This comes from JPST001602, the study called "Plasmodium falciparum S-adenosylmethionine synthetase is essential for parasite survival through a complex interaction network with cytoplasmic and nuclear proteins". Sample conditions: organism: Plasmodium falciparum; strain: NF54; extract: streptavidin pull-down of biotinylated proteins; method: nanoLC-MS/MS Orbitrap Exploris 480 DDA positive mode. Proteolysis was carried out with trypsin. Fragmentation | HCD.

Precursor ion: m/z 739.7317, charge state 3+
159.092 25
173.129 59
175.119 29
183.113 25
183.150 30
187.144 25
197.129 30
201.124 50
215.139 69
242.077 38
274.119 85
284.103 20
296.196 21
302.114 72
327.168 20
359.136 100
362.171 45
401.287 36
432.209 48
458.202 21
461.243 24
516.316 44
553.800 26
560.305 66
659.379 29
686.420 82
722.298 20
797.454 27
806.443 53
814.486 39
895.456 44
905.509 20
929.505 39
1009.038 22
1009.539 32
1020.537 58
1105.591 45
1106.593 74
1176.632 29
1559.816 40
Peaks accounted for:
m/z 175.119: y1
m/z 401.287: y3
m/z 516.316: y4
m/z 686.420: y6
m/z 814.486: y7
m/z 929.505: y8
m/z 1559.816: y14
m/z 1009.038: y18^2+
m/z 201.124: b2
m/z 797.454: y7-NH3
m/z 183.113: b2-H2O
m/z 296.196: b3-H2O
m/z 173.129: a2
m/z 1009.539: y18^2+ M+1
Putative peptide: VTLTDKPLGTDFDQGIDIIR
Conf.: fairly high, 90%
Modified residues: none | Chemical formula: C98H161N25O33 | Precursor mass error: +2.0 ppm | Matched intensity: 33% | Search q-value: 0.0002